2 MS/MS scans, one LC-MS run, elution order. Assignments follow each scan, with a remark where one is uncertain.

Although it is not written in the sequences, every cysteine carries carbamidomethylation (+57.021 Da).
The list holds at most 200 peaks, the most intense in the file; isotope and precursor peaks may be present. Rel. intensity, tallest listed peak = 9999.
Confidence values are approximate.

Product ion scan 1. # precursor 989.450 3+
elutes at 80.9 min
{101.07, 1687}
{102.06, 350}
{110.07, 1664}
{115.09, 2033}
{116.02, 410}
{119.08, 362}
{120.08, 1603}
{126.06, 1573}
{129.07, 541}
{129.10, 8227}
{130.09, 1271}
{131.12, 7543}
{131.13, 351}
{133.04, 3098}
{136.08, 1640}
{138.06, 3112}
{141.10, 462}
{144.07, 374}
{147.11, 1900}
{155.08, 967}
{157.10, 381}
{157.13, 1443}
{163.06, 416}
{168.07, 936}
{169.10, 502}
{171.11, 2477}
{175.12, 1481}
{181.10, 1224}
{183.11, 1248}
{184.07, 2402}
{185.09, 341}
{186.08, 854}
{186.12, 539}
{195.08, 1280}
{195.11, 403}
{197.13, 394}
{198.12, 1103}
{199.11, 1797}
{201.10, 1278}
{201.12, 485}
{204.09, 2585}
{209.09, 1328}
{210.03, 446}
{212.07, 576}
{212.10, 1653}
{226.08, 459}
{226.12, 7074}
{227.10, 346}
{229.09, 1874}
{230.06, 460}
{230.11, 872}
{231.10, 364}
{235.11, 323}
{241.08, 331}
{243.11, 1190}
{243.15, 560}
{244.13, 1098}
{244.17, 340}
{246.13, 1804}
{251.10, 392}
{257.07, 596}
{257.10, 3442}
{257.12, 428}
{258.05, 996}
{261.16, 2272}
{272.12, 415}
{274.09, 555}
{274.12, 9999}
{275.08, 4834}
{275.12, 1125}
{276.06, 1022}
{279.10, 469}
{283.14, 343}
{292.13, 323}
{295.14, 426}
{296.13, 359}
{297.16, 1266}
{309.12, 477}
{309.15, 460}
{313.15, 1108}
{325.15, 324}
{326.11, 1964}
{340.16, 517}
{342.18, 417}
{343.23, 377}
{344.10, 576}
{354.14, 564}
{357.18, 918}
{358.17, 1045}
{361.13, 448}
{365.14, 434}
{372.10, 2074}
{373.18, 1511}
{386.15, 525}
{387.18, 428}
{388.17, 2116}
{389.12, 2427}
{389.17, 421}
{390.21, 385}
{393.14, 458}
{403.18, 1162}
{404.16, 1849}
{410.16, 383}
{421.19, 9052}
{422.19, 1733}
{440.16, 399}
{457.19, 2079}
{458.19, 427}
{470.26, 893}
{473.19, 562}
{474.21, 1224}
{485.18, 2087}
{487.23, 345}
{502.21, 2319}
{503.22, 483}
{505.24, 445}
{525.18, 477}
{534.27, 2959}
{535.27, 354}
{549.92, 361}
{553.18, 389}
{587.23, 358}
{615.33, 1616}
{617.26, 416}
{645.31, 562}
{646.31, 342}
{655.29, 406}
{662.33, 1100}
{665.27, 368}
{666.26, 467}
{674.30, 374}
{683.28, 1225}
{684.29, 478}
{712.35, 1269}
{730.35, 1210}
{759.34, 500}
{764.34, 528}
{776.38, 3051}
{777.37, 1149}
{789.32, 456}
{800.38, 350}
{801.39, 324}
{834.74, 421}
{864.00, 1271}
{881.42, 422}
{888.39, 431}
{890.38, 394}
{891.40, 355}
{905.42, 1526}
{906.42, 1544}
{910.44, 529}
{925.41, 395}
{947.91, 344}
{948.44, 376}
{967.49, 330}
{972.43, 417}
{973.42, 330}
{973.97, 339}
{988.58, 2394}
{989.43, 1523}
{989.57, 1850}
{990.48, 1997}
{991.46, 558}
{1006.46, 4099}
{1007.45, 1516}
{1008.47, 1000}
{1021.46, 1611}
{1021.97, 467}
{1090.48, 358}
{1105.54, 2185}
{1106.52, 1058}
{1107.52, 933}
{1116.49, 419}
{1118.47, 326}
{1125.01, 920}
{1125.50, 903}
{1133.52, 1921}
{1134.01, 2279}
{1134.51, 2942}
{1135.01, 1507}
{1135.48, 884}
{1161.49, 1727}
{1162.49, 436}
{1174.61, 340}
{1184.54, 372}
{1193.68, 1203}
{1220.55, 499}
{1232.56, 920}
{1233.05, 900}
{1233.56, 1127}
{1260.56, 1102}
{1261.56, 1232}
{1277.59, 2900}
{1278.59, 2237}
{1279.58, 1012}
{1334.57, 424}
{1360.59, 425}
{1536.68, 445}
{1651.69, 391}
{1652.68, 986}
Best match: LCNNPTPQFGGKDCVGDVTENQICNK picked at isotope +1
Estimated probability: 90%
Modified residues: only the fixed ones; Elemental formula: C121H193N37O44S3; Monoisotopic mass: 2964.3164 Da; Species: Homo sapiens; Precursor neutral mass: 2965.328 Da (M+1 peak)
Assigned peaks: y1+ = 147.11, y2+ = 261.16, y3+ = 421.19, y4+ = 534.27, y5+ = 662.33, y6+ = 776.38, y7+ = 905.42, y8+ = 1006.46, y9+ = 1105.54, y10+ = 1220.55, y11+ = 1277.59, y13+ = 1536.68, y14+ = 1651.69, y20++ = 1133.52, y22++ = 1232.56, b2+ = 274.12, b3+ = 388.17, b4+ = 502.21, b8+ = 925.41, y1-H2O+ = 129.10, y1-NH3+ = 130.09, y2-H2O+ = 243.15, y2-NH3+ = 244.13, y3-H2O+ = 403.18, y3-NH3+ = 404.16, y5-NH3+ = 645.31, y6-NH3+ = 759.34, y7-NH3+ = 888.39, y11-NH3+ = 1260.56, y20-NH3++ = 1125.01, b4-NH3+ = 485.18, b6-NH3+ = 683.28, a2+ = 246.13, a4+ = 474.21, VGD internal = 272.12, NPT-H2O internal = 295.14, NPT internal = 313.15, GGKD internal = 358.17, CNN internal = 389.12, FGGK internal = 390.21, PQFGG internal = 487.23, imm(Q) = 101.07, imm(E) = 102.06, imm(F) = 120.08, imm(C(cam)) = 133.04, b2+ M+1 = 275.12, b3+ M+1 = 389.17, y3+ M+1 = 422.19, b4+ M+1 = 503.22, y4+ M+1 = 535.27, y5-NH3+ M+1 = 646.31, b6-NH3+ M+1 = 684.29, y7+ M+1 = 906.42, y20++ M+1 = 1134.01, y20++ M+2 = 1134.51, y20++ M+3 = 1135.01, y22++ M+1 = 1233.05, y22++ M+2 = 1233.56, y11-NH3+ M+1 = 1261.56, y11+ M+1 = 1278.59, y14+ M+1 = 1652.68

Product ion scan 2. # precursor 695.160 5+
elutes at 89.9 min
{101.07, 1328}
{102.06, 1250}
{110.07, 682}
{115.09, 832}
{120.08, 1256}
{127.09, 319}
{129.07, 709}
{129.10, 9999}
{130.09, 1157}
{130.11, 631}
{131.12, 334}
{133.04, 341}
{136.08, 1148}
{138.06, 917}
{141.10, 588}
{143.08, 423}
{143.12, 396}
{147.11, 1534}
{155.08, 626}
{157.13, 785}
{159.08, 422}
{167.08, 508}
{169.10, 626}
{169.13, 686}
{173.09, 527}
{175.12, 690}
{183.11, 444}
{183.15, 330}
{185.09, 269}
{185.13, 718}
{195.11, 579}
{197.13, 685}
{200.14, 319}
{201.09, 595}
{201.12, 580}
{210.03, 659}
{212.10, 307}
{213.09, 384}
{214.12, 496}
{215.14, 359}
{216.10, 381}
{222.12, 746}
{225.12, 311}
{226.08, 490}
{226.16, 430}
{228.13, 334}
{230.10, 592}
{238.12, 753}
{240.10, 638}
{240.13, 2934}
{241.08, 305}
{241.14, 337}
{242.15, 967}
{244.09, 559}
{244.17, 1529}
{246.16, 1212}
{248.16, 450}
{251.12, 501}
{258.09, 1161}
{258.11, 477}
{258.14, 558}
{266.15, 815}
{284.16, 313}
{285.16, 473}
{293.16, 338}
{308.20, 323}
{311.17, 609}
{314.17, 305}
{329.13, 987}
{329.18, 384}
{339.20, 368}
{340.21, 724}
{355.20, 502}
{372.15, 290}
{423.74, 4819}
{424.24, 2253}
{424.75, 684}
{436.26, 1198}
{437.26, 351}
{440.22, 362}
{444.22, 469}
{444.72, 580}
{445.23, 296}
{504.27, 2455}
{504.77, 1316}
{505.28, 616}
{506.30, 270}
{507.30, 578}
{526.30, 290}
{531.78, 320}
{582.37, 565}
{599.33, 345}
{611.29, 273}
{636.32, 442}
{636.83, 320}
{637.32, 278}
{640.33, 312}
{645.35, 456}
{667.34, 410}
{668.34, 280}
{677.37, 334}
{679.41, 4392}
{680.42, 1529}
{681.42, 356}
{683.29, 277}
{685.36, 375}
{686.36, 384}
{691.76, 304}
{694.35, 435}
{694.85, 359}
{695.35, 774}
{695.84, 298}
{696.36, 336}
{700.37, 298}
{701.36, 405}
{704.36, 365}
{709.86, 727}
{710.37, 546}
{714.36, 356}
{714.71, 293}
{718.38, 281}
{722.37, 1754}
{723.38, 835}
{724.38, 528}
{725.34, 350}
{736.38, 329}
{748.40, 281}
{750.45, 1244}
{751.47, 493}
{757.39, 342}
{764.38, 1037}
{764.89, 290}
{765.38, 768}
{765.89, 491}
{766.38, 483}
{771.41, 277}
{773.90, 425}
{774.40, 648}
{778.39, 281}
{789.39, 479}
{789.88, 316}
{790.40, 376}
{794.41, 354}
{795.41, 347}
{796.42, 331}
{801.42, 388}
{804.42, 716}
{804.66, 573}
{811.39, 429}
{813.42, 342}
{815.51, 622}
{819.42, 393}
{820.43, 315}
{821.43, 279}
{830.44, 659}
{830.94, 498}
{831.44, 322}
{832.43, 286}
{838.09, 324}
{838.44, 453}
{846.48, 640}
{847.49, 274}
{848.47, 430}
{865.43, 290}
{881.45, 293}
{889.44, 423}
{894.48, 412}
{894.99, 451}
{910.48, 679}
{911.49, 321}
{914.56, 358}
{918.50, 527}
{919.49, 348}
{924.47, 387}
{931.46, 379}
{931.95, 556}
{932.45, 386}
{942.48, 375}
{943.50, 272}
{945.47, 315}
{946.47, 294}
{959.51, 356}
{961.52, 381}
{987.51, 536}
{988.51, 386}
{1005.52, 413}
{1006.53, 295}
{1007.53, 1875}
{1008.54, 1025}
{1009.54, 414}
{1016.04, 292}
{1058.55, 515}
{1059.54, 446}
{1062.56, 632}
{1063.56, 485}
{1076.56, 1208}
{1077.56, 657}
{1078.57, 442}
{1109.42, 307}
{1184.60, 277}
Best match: EKAENEKIQNEQLEKLQEQVTDLRSQNTK picked at isotope +1
Estimated probability: 80%
Precursor neutral mass: 3470.764 Da (M+1 peak)
Assigned peaks: y1+ = 147.11, y2+ = 248.16, y7+ = 846.48, y7++ = 423.74, y8+ = 961.52, y9+ = 1062.56, y9++ = 531.78, y11++ = 645.35, y12++ = 709.86, y13++ = 773.90, y14++ = 830.44, y15++ = 894.48, y17+++ = 677.37, y22+++ = 881.45, b2+ = 258.14, b3+ = 329.18, b8+ = 942.48, b10+ = 1184.60, y1-H2O+ = 129.10, y1-NH3+ = 130.09, y3-NH3++ = 173.09, y8-H2O+ = 943.50, y12-NH3++ = 701.36, y13-H2O++ = 764.89, b2-H2O+ = 240.13, b3-H2O+ = 311.17, b4-H2O+ = 440.22, b6-H2O+ = 683.29, b7-H2O+ = 811.39, b8-H2O+ = 924.47, a1+ = 102.06, QNE internal = 372.15, imm(Q) = 101.07, y1-H2O+ M+1 = 130.11, b2-H2O+ M+1 = 241.14, y7++ M+1 = 424.24, y7++ M+2 = 424.75, y12++ M+1 = 710.37, y13-H2O++ M+1 = 765.38, y13-H2O++ M+2 = 765.89, y13-H2O++ M+3 = 766.38, y13++ M+1 = 774.40, y14++ M+1 = 830.94, y14++ M+2 = 831.44, y15++ M+1 = 894.99, y9+ M+1 = 1063.56

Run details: Organism(s): Homo sapiens. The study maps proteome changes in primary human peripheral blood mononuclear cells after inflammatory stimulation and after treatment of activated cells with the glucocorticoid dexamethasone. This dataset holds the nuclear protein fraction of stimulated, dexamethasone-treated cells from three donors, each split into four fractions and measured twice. Experimental condition: material: peripheral blood mononuclear cells; treatment: inflammatory stimulation plus dexamethasone; extract: nuclear proteins; method: Q Exactive LC-MS/MS. For digestion, trypsin was used. The method of fragmentation was HCD.